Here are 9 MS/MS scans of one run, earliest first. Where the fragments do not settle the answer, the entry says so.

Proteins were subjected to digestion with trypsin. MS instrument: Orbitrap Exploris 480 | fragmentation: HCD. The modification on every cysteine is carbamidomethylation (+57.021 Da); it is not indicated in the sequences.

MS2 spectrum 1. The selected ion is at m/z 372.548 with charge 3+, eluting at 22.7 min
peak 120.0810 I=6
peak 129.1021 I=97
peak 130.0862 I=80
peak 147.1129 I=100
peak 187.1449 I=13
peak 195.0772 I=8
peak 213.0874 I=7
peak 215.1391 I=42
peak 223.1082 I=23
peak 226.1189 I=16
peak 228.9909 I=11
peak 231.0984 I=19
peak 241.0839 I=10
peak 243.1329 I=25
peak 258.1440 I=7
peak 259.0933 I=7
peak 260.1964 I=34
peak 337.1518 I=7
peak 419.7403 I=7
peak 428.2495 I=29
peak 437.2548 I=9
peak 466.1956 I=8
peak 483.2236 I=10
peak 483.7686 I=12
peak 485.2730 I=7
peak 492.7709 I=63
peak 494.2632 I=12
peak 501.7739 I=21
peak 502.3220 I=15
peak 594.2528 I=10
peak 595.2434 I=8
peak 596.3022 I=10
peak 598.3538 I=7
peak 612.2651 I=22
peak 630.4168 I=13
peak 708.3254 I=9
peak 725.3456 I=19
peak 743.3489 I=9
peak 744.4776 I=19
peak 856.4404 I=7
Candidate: none found

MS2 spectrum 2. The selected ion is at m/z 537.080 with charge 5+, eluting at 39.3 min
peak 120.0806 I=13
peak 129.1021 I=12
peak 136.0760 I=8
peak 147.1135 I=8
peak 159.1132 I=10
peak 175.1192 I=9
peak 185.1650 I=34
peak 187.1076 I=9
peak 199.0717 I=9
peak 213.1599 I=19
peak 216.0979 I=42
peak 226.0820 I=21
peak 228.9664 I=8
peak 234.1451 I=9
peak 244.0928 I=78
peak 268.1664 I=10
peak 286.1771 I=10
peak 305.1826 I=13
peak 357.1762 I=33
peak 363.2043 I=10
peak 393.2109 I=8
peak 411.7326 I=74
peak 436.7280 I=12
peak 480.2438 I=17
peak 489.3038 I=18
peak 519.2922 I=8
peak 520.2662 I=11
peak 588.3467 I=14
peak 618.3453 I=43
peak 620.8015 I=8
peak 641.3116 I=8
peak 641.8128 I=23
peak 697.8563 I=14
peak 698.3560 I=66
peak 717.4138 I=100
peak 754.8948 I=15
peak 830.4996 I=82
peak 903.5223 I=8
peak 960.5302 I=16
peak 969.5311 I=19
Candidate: no confident match

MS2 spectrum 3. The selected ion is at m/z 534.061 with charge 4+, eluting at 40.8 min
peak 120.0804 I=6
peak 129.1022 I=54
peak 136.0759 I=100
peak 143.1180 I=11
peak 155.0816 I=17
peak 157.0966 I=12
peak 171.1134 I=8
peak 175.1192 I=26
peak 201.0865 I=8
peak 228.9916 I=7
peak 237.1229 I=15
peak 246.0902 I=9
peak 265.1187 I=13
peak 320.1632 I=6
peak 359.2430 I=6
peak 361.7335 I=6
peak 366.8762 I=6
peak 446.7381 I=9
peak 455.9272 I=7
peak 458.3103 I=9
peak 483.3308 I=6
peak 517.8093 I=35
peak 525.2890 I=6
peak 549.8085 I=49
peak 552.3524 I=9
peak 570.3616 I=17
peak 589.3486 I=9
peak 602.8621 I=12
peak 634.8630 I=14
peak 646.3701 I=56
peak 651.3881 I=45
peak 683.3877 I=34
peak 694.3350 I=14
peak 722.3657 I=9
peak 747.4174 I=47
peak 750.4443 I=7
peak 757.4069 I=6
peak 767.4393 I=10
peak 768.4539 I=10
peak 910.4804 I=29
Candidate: LK[+14.0157]NISPTPGIPIRPM[+15.9949]LAER (long shot)
Interpreted peaks:
peak 120.0804 I=6 (unassigned)
peak 129.1022 I=54 (unassigned)
peak 136.0759 I=100 (unassigned)
peak 143.1180 I=11 (unassigned)
peak 155.0816 I=17 (unassigned)
peak 157.0966 I=12 (unassigned)
peak 171.1134 I=8 (unassigned)
peak 175.1192 I=26 (y1)
peak 201.0865 I=8 (unassigned)
peak 228.9916 I=7 (unassigned)
peak 237.1229 I=15 (unassigned)
peak 246.0902 I=9 (unassigned)
peak 265.1187 I=13 (unassigned)
peak 320.1632 I=6 (unassigned)
peak 359.2430 I=6 (unassigned)
peak 361.7335 I=6 (unassigned)
peak 366.8762 I=6 (y9³⁺)
peak 446.7381 I=9 (unassigned)
peak 455.9272 I=7 (y12³⁺)
peak 458.3103 I=9 (unassigned)
peak 483.3308 I=6 (b4)
peak 517.8093 I=35 (y9-CH4SO²⁺)
peak 525.2890 I=6 (unassigned)
peak 549.8085 I=49 (y9²⁺)
peak 552.3524 I=9 (b5-H2O)
peak 570.3616 I=17 (b5)
peak 589.3486 I=9 (unassigned)
peak 602.8621 I=12 (y11-CH4SO²⁺)
peak 634.8630 I=14 (y11²⁺)
peak 646.3701 I=56 (unassigned)
peak 651.3881 I=45 (y12-CH4SO²⁺)
peak 683.3877 I=34 (y12²⁺)
peak 694.3350 I=14 (unassigned)
peak 722.3657 I=9 (unassigned)
peak 747.4174 I=47 (unassigned)
peak 750.4443 I=7 (b7-H2O)
peak 757.4069 I=6 (unassigned)
peak 767.4393 I=10 (unassigned)
peak 768.4539 I=10 (unassigned)
peak 910.4804 I=29 (unassigned)

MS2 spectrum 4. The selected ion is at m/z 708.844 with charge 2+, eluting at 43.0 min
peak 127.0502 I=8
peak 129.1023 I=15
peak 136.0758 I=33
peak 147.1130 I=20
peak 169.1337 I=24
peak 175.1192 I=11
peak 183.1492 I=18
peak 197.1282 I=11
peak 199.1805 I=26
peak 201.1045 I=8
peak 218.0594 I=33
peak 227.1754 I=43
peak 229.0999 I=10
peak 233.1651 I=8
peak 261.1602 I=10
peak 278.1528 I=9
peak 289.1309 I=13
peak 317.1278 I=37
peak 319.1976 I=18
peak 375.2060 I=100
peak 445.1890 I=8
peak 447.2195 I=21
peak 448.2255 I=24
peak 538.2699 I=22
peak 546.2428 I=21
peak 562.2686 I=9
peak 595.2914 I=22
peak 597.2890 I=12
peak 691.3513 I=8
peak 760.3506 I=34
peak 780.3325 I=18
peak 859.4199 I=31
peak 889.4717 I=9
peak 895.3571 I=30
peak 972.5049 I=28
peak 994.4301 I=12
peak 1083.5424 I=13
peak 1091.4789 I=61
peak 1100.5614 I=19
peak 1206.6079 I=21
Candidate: no peptide assigned

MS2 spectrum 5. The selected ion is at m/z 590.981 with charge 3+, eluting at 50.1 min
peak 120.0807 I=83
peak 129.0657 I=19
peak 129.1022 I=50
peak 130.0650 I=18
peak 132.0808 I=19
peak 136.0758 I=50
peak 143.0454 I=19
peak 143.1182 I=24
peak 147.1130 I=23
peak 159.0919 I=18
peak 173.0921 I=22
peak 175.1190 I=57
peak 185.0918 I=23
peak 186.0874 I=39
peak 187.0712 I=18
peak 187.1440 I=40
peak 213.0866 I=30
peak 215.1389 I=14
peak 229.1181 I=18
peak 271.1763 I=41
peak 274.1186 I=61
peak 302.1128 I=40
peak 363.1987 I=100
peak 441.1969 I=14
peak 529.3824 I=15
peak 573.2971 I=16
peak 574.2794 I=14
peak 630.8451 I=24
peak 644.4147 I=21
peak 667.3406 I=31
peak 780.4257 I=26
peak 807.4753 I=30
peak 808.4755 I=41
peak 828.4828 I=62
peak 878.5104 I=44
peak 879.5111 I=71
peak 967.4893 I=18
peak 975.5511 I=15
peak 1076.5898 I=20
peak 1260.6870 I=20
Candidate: AGGLPDPSTFPVEDIKK (very likely)
Explained intensity: 28% | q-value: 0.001
Interpreted peaks:
peak 120.0807 I=83 (F immonium)
peak 129.0657 I=19 (b2)
peak 129.1022 I=50 (y1-H2O)
peak 130.0650 I=18 (unassigned)
peak 132.0808 I=19 (unassigned)
peak 136.0758 I=50 (unassigned)
peak 143.0454 I=19 (unassigned)
peak 143.1182 I=24 (unassigned)
peak 147.1130 I=23 (y1)
peak 159.0919 I=18 (unassigned)
peak 173.0921 I=22 (unassigned)
peak 175.1190 I=57 (unassigned)
peak 185.0918 I=23 (unassigned)
peak 186.0874 I=39 (b3)
peak 187.0712 I=18 (unassigned)
peak 187.1440 I=40 (unassigned)
peak 213.0866 I=30 (unassigned)
peak 215.1389 I=14 (unassigned)
peak 229.1181 I=18 (unassigned)
peak 271.1763 I=41 (unassigned)
peak 274.1186 I=61 (unassigned)
peak 302.1128 I=40 (unassigned)
peak 363.1987 I=100 (unassigned)
peak 441.1969 I=14 (int PVED)
peak 529.3824 I=15 (unassigned)
peak 573.2971 I=16 (unassigned)
peak 574.2794 I=14 (unassigned)
peak 630.8451 I=24 (y11²⁺)
peak 644.4147 I=21 (unassigned)
peak 667.3406 I=31 (unassigned)
peak 780.4257 I=26 (unassigned)
peak 807.4753 I=30 (unassigned)
peak 808.4755 I=41 (unassigned)
peak 828.4828 I=62 (y7)
peak 878.5104 I=44 (unassigned)
peak 879.5111 I=71 (unassigned)
peak 967.4893 I=18 (unassigned)
peak 975.5511 I=15 (y8)
peak 1076.5898 I=20 (y9)
peak 1260.6870 I=20 (y11)

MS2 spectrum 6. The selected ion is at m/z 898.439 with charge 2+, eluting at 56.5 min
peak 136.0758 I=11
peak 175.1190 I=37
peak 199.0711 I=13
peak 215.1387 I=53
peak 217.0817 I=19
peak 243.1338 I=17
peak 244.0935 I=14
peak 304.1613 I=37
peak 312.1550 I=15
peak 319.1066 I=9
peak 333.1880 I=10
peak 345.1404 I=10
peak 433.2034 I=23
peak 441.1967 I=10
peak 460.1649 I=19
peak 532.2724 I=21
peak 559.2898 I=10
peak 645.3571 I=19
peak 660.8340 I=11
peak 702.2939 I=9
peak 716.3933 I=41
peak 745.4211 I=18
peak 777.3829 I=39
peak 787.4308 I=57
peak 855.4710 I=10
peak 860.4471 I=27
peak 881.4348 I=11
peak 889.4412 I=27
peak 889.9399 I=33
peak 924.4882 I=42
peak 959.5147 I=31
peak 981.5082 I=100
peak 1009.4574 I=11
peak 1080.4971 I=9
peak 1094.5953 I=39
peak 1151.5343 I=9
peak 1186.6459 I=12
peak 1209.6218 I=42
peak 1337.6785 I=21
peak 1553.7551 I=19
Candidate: EISEQDLGHAALVEER (very likely)
Explained intensity: 85% | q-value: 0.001
Interpreted peaks:
peak 136.0758 I=11 (unassigned)
peak 175.1190 I=37 (y1)
peak 199.0711 I=13 (int SE-H2O)
peak 215.1387 I=53 (a2)
peak 217.0817 I=19 (int SE)
peak 243.1338 I=17 (b2)
peak 244.0935 I=14 (int QD)
peak 304.1613 I=37 (y2)
peak 312.1550 I=15 (b3-H2O)
peak 319.1066 I=9 (unassigned)
peak 333.1880 I=10 (unassigned)
peak 345.1404 I=10 (int SEQ)
peak 433.2034 I=23 (y3)
peak 441.1967 I=10 (b4-H2O)
peak 460.1649 I=19 (int SEQD)
peak 532.2724 I=21 (y4)
peak 559.2898 I=10 (unassigned)
peak 645.3571 I=19 (y5)
peak 660.8340 I=11 (y12-NH3²⁺)
peak 702.2939 I=9 (b6)
peak 716.3933 I=41 (y6)
peak 745.4211 I=18 (unassigned)
peak 777.3829 I=39 (y14²⁺)
peak 787.4308 I=57 (y7)
peak 855.4710 I=10 (unassigned)
peak 860.4471 I=27 (unassigned)
peak 881.4348 I=11 (unassigned)
peak 889.4412 I=27 (p-H2O²⁺)
peak 889.9399 I=33 (p-H2O²⁺ 13C)
peak 924.4882 I=42 (y8)
peak 959.5147 I=31 (unassigned)
peak 981.5082 I=100 (y9)
peak 1009.4574 I=11 (b9)
peak 1080.4971 I=9 (b10)
peak 1094.5953 I=39 (y10)
peak 1151.5343 I=9 (b11)
peak 1186.6459 I=12 (unassigned)
peak 1209.6218 I=42 (y11)
peak 1337.6785 I=21 (y12)
peak 1553.7551 I=19 (y14)

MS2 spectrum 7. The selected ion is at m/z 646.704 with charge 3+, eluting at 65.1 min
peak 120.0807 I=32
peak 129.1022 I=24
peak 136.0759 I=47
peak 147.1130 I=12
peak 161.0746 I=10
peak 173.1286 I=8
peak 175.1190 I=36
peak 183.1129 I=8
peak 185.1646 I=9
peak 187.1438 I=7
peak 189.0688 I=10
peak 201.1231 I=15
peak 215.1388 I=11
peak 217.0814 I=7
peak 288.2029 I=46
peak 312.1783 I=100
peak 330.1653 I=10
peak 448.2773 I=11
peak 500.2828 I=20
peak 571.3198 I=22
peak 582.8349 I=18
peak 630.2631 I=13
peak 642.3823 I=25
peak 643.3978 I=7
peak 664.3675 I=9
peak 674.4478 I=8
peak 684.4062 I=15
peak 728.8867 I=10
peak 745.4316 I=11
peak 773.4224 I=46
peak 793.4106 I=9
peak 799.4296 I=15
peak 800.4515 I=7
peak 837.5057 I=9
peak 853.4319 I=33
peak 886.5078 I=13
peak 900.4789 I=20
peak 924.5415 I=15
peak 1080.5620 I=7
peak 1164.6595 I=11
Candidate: K[+14.0157]VLSE[+14.0157]GMLQSYLISTLK (toss-up)
Interpreted peaks:
peak 120.0807 I=32 (unassigned)
peak 129.1022 I=24 (y1-H2O)
peak 136.0759 I=47 (Y immonium)
peak 147.1130 I=12 (y1)
peak 161.0746 I=10 (unassigned)
peak 173.1286 I=8 (unassigned)
peak 175.1190 I=36 (unassigned)
peak 183.1129 I=8 (unassigned)
peak 185.1646 I=9 (unassigned)
peak 187.1438 I=7 (unassigned)
peak 189.0688 I=10 (unassigned)
peak 201.1231 I=15 (unassigned)
peak 215.1388 I=11 (unassigned)
peak 217.0814 I=7 (unassigned)
peak 288.2029 I=46 (unassigned)
peak 312.1783 I=100 (unassigned)
peak 330.1653 I=10 (unassigned)
peak 448.2773 I=11 (y4)
peak 500.2828 I=20 (unassigned)
peak 571.3198 I=22 (unassigned)
peak 582.8349 I=18 (unassigned)
peak 630.2631 I=13 (unassigned)
peak 642.3823 I=25 (b6)
peak 643.3978 I=7 (unassigned)
peak 664.3675 I=9 (unassigned)
peak 674.4478 I=8 (y6)
peak 684.4062 I=15 (unassigned)
peak 728.8867 I=10 (unassigned)
peak 745.4316 I=11 (a7)
peak 773.4224 I=46 (b7)
peak 793.4106 I=9 (unassigned)
peak 799.4296 I=15 (unassigned)
peak 800.4515 I=7 (unassigned)
peak 837.5057 I=9 (y7)
peak 853.4319 I=33 (unassigned)
peak 886.5078 I=13 (b8)
peak 900.4789 I=20 (unassigned)
peak 924.5415 I=15 (y8)
peak 1080.5620 I=7 (unassigned)
peak 1164.6595 I=11 (unassigned)

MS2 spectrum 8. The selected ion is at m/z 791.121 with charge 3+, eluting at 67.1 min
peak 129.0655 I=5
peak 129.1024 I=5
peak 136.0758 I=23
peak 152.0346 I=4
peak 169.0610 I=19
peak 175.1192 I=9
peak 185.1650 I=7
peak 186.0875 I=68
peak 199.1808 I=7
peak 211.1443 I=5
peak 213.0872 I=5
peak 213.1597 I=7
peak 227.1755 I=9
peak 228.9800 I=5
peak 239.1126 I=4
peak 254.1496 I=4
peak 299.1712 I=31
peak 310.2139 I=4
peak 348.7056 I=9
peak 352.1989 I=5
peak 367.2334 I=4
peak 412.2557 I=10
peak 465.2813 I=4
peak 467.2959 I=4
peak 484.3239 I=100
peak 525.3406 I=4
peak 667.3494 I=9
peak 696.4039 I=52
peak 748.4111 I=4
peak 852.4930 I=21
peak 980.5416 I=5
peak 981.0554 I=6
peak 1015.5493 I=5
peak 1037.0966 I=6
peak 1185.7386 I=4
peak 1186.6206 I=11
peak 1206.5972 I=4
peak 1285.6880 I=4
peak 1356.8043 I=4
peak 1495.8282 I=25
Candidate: GQILIITHPLVGNYGVPN[+0.9840]PIVR (near certain)
Explained intensity: 92% | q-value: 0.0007
Interpreted peaks:
peak 129.0655 I=5 (unassigned)
peak 129.1024 I=5 (unassigned)
peak 136.0758 I=23 (Y immonium)
peak 152.0346 I=4 (unassigned)
peak 169.0610 I=19 (b2-NH3)
peak 175.1192 I=9 (y1)
peak 185.1650 I=7 (int LV-CO)
peak 186.0875 I=68 (b2)
peak 199.1808 I=7 (int IL-CO)
peak 211.1443 I=5 (int PL)
peak 213.0872 I=5 (int PN[+0.9840])
peak 213.1597 I=7 (int LV)
peak 227.1755 I=9 (int IL)
peak 228.9800 I=5 (unassigned)
peak 239.1126 I=4 (int TH)
peak 254.1496 I=4 (int GVP)
peak 299.1712 I=31 (b3)
peak 310.2139 I=4 (int PLV)
peak 348.7056 I=9 (y6²⁺)
peak 352.1989 I=5 (int ITH)
peak 367.2334 I=4 (int PLVG)
peak 412.2557 I=10 (b4)
peak 465.2813 I=4 (int IITH)
peak 467.2959 I=4 (y4-NH3)
peak 484.3239 I=100 (y4)
peak 525.3406 I=4 (b5)
peak 667.3494 I=9 (unassigned)
peak 696.4039 I=52 (y6)
peak 748.4111 I=4 (y14²⁺)
peak 852.4930 I=21 (y8)
peak 980.5416 I=5 (unassigned)
peak 981.0554 I=6 (unassigned)
peak 1015.5493 I=5 (y9)
peak 1037.0966 I=6 (y19²⁺)
peak 1185.7386 I=4 (b11)
peak 1186.6206 I=11 (y11)
peak 1206.5972 I=4 (unassigned)
peak 1285.6880 I=4 (y12)
peak 1356.8043 I=4 (b13)
peak 1495.8282 I=25 (y14)

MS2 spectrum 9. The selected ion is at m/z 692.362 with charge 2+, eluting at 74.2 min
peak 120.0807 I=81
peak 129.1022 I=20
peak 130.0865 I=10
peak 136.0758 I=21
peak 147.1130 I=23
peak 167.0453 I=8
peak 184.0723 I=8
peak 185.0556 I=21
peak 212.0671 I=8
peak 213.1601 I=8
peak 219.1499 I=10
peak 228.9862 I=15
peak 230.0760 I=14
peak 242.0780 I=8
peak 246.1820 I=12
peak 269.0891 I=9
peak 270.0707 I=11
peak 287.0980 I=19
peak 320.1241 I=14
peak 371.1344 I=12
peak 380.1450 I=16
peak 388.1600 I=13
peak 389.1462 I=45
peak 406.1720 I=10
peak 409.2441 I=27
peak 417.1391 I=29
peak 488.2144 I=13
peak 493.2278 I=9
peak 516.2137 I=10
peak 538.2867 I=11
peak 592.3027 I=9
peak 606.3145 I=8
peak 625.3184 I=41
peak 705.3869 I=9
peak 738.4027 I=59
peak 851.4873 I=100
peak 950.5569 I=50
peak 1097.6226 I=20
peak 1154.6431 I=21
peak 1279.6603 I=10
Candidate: NN[+0.9840]GFVLLSEYVK (near certain)
Explained intensity: 76% | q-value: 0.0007
Interpreted peaks:
peak 120.0807 I=81 (F immonium)
peak 129.1022 I=20 (y1-H2O)
peak 130.0865 I=10 (y1-NH3)
peak 136.0758 I=21 (Y immonium)
peak 147.1130 I=23 (y1)
peak 167.0453 I=8 (unassigned)
peak 184.0723 I=8 (unassigned)
peak 185.0556 I=21 (unassigned)
peak 212.0671 I=8 (b2-H2O)
peak 213.1601 I=8 (int VL)
peak 219.1499 I=10 (unassigned)
peak 228.9862 I=15 (unassigned)
peak 230.0760 I=14 (b2)
peak 242.0780 I=8 (unassigned)
peak 246.1820 I=12 (y2)
peak 269.0891 I=9 (b3-H2O)
peak 270.0707 I=11 (b3-NH3)
peak 287.0980 I=19 (b3)
peak 320.1241 I=14 (int N[+0.9840]GF)
peak 371.1344 I=12 (unassigned)
peak 380.1450 I=16 (int SEY)
peak 388.1600 I=13 (unassigned)
peak 389.1462 I=45 (unassigned)
peak 406.1720 I=10 (unassigned)
peak 409.2441 I=27 (y3)
peak 417.1391 I=29 (b4-NH3)
peak 488.2144 I=13 (unassigned)
peak 493.2278 I=9 (int LSEY)
peak 516.2137 I=10 (b5-NH3)
peak 538.2867 I=11 (y4)
peak 592.3027 I=9 (unassigned)
peak 606.3145 I=8 (unassigned)
peak 625.3184 I=41 (y5)
peak 705.3869 I=9 (unassigned)
peak 738.4027 I=59 (y6)
peak 851.4873 I=100 (y7)
peak 950.5569 I=50 (y8)
peak 1097.6226 I=20 (y9)
peak 1154.6431 I=21 (y10)
peak 1279.6603 I=10 (unassigned)